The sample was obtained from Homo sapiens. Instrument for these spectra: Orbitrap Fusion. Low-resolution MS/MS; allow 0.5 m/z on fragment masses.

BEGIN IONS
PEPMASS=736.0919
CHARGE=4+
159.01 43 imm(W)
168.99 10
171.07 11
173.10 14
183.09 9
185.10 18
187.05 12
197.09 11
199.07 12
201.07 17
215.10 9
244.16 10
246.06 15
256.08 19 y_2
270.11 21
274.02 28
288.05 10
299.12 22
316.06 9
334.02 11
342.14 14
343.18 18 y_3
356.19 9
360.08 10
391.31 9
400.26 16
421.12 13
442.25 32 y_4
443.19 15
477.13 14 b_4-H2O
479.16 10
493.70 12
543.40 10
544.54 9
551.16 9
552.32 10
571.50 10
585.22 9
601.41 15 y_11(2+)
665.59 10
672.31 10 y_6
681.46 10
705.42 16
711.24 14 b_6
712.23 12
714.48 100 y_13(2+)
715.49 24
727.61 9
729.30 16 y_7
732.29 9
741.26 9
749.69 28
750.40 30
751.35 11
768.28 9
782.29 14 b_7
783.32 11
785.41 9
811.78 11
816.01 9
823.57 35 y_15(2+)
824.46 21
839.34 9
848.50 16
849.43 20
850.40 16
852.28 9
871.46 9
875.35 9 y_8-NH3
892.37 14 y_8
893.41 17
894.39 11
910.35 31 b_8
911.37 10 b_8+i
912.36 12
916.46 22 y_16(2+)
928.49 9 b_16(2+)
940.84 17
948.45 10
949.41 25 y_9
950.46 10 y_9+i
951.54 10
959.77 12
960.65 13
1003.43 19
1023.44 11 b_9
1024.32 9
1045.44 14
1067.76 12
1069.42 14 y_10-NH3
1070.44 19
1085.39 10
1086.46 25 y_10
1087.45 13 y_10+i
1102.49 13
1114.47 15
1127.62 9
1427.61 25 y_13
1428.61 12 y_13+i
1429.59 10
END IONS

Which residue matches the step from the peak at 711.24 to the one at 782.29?
Peak-to-peak difference 71.05; matches alanine (A), residue mass 71.04.

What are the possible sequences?
NDK(+8)ESEAQISWFAPEDHGYGTEVSTK(+8) 0.99

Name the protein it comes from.
ATP-dependent DNA/RNA helicase DHX36 (DHX36, Q9H2U1), residues 106 to 131.

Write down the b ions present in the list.
b6, b7, b8, b9 and b16.

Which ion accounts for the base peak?
Ion y_13(2+) is the peak at m/z 714.48: the last 13 residues (PEDHGYGTEVSTK), charge 2+.

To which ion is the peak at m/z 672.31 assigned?
The annotation at m/z 672.31 is y_6, which stands for the last 6 residues (TEVSTK), charge 1+.